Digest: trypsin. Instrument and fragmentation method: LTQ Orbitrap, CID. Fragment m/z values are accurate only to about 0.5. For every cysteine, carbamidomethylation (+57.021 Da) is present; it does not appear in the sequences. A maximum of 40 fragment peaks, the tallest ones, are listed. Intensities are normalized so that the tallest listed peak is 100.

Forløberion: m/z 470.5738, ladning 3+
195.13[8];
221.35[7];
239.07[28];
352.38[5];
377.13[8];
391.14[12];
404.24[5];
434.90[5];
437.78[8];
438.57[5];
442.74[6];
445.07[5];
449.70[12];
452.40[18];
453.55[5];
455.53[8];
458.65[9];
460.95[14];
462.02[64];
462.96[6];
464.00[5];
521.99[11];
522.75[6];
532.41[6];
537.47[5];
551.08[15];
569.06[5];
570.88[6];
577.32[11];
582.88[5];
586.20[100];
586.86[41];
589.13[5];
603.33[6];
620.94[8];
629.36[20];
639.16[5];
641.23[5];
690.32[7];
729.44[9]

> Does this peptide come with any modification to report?
None.

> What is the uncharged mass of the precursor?
1408.700 Da. Working: subtract the proton mass 1.00728 from the m/z, then multiply by 3.

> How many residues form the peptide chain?
The peptide is 12 residues long.

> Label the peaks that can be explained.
{"586.20": "y10(2+)", "239.07": "b2", "629.36": "y5", "460.95": "y3", "391.14": "b7(2+) or y10(3+)", "521.99": "b5", "577.32": "y10-18(2+)", "620.94": "b6"}

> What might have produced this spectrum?
THPGEVCPAKWK [0.99]

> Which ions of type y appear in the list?
y3, y5 and y10.

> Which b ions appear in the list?
b2, b5 and b6.